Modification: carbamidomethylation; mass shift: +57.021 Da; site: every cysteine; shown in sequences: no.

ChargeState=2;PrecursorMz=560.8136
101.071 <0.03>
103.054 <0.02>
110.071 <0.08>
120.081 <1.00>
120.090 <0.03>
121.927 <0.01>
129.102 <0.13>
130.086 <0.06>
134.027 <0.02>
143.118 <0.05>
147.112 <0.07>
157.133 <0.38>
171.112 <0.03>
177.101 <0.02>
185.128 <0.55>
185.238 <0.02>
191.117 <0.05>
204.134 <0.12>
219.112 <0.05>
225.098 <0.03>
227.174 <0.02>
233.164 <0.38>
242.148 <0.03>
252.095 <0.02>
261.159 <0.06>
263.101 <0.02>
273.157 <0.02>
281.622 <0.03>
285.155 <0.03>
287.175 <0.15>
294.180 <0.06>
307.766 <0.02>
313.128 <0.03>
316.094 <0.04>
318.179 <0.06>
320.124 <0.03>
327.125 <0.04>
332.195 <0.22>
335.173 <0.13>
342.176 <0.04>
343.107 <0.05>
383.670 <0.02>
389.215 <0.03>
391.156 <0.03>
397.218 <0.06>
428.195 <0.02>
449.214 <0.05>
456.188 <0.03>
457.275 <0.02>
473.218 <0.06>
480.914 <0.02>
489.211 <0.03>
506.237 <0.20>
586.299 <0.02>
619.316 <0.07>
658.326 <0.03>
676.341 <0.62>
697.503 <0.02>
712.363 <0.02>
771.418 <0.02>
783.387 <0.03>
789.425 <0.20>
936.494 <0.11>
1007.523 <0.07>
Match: IAFIGLGNMGK [0.99]
Modifications: none
Molecular formula: C51H85N13O13S
Mass error: +1.4 ppm
Intensity explained: 80%
Observed mass: 1119.613 Da
Marked peaks: 120.081 [immonium F] | 129.102 [y1-H2O] | 130.086 [y1-NH3] | 143.118 [internal IG-CO] | 147.112 [y1] | 157.133 [a2] | 171.112 [internal IG] | 185.128 [b2] | 191.117 [internal AF-CO] | 204.134 [y2] | 219.112 [internal AF] | 233.164 [internal FI-CO] | 261.159 [internal FI] | 285.155 [internal LGN] | 318.179 [internal FIG] | 332.195 [b3] | 335.173 [y3] | 342.176 [internal GLGN] | 389.215 [internal AFIG] | 449.214 [y4] | 489.211 [y5-NH3] | 506.237 [y5] | 619.316 [y6] | 676.341 [y7] | 789.425 [y8] | 936.494 [y9] | 1007.523 [y10]

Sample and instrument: The protein sample was treated with trypsin for digestion. MS/MS on Q Exactive, fragmentation by HCD.